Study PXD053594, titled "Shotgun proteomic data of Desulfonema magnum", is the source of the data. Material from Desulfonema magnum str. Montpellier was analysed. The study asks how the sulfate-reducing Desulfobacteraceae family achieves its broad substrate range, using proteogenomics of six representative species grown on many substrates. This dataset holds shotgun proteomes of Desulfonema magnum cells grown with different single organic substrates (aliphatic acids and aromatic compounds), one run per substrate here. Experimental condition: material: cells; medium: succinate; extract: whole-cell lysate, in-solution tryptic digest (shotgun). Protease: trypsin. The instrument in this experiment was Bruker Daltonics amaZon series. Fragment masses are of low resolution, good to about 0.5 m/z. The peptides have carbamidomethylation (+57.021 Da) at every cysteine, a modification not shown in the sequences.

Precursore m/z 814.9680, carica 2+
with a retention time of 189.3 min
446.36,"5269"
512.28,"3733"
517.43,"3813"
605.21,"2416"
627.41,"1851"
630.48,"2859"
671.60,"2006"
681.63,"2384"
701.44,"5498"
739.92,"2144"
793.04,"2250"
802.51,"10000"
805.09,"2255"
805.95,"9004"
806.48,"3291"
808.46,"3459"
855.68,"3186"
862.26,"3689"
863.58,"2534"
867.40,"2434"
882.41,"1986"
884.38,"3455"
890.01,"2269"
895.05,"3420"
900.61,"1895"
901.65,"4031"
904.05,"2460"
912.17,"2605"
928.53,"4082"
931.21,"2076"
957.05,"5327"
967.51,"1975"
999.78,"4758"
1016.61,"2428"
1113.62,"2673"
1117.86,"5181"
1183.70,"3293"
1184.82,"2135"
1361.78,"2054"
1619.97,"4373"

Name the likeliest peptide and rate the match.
{"GPILMDTVTALAELGK": "confident, 99%"}

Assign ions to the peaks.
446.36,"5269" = y4
512.28,"3733" = b5
517.43,"3813" = y5
605.21,"2416" = unassigned
627.41,"1851" = b6
630.48,"2859" = y6
671.60,"2006" = unassigned
681.63,"2384" = y13^2+
701.44,"5498" = y7
739.92,"2144" = unassigned
793.04,"2250" = unassigned
802.51,"10000" = y8
805.09,"2255" = unassigned
805.95,"9004" = p-H2O^2+
806.48,"3291" = unassigned
808.46,"3459" = unassigned
855.68,"3186" = unassigned
862.26,"3689" = unassigned
863.58,"2534" = unassigned
867.40,"2434" = unassigned
882.41,"1986" = unassigned
884.38,"3455" = unassigned
890.01,"2269" = unassigned
895.05,"3420" = unassigned
900.61,"1895" = a9
901.65,"4031" = y9
904.05,"2460" = unassigned
912.17,"2605" = unassigned
928.53,"4082" = b9
931.21,"2076" = unassigned
957.05,"5327" = unassigned
967.51,"1975" = unassigned
999.78,"4758" = unassigned
1016.61,"2428" = unassigned
1113.62,"2673" = unassigned
1117.86,"5181" = y11
1183.70,"3293" = b12
1184.82,"2135" = b12 isotope
1361.78,"2054" = y13
1619.97,"4373" = unassigned

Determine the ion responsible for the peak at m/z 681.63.
What appears at m/z 681.63 is y13^2+, namely the last 13 residues (LMDTVTALAELGK), charge 2+.

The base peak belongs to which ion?
The ion observed at m/z 802.51 is y8. It represents the last 8 residues (TALAELGK), charge 1+.

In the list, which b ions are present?
b5, b6, b9 and b12.

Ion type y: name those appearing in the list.
y4, y5, y6, y7, y8, y9, y11 and y13.